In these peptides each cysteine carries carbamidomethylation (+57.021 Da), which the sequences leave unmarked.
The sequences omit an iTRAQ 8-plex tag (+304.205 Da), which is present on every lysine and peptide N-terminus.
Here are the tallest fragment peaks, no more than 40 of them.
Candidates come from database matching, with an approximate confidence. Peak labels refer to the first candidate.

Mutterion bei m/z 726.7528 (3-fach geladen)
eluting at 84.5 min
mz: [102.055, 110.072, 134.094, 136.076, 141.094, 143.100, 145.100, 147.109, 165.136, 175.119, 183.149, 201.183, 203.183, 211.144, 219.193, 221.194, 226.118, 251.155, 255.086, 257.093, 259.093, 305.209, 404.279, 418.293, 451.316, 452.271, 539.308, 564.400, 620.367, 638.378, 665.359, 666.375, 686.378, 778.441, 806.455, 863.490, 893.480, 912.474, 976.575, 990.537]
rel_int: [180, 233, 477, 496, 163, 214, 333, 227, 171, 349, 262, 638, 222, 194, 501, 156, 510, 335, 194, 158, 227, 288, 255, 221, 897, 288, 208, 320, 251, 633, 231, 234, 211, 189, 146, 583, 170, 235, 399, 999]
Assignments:
| m/z | ion |
|---|---|
| 175.119 | y1 |
| 806.455 | y7 |
| 893.480 | y8 |
| 990.537 | y9 |
| 539.308 | b2 |
| 638.378 | b3 |
| 863.490 | b6 |
| 976.575 | b7 |
| 620.367 | b3-H2O |
| 226.118 | internal PAG |
Candidates, best first:
1) FSVPAGIVIPSFQALTAR (highly likely, 90%)
Calculated monoisotopic mass: 2177.2515 Da; Error: -6.9 ppm; Explained intensity: 33%; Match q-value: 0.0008; Protein match: Apolipoprotein B-100 (APOB, P04114); Location: 3869-3886; Organism: Homo sapiens; Observed mass: 2177.237 Da; Residues whose order the peaks leave open: F1-S2, P4-G6, V8-I9, F12-A17

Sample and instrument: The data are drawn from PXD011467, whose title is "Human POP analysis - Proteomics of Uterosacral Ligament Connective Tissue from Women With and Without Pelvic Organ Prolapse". The sample was prepared from Homo sapiens. The sample: material: uterosacral ligament connective tissue. The peptides result from digestion with trypsin. Data acquired on Q Exactive.